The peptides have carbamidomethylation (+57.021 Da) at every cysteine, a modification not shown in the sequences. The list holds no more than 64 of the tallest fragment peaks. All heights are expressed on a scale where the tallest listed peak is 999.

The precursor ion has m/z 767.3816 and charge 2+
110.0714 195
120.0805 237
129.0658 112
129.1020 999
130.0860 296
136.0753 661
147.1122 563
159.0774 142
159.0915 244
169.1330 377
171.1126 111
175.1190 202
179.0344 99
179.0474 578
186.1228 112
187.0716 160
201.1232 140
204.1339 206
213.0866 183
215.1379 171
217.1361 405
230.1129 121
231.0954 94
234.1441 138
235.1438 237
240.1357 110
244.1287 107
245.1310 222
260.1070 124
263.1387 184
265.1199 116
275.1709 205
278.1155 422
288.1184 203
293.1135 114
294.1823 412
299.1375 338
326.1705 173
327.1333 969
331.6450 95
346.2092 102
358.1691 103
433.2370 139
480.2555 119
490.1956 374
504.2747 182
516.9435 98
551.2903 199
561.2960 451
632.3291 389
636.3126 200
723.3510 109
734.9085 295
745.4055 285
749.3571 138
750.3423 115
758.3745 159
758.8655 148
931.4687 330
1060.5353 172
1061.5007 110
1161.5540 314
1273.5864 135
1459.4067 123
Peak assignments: 147.1122: y1, 204.1339: y2, 275.1709: y3, 346.2092: y4, 433.2370: y5, 504.2747: y6, 561.2960: y7, 632.3291: y8, 745.4055: y9, 931.4687: y11, 1060.5353: y12, 1161.5540: y13, 245.1310: b2, 129.1020: y1-H2O, 130.0860: y1-NH3, 186.1228: y2-H2O, 636.3126: y14-H2O++, 217.1361: a2, 758.3745: precursor-H2O++, 758.8655: precursor-NH3++, 230.1129: int(ASA), 288.1184: int(TEG), 490.1956: int(MQTE)
Rank 1: LMQTEGELAGASAAGK [0.99]
Mods: none | Formula: C63H108N18O24S | Share of listed intensity explained: 43% | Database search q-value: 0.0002 | Neutral mass: 1532.749 Da | Stretches of unproven order: L1-M2, G6-E7

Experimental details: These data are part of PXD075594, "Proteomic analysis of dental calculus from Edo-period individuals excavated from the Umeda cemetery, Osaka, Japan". Recorded for this sample: organism: Homo sapiens; material: dental calculus (archaeological). Proteins were subjected to digestion with trypsin. Run on Q Exactive Plus, fragmented with HCD.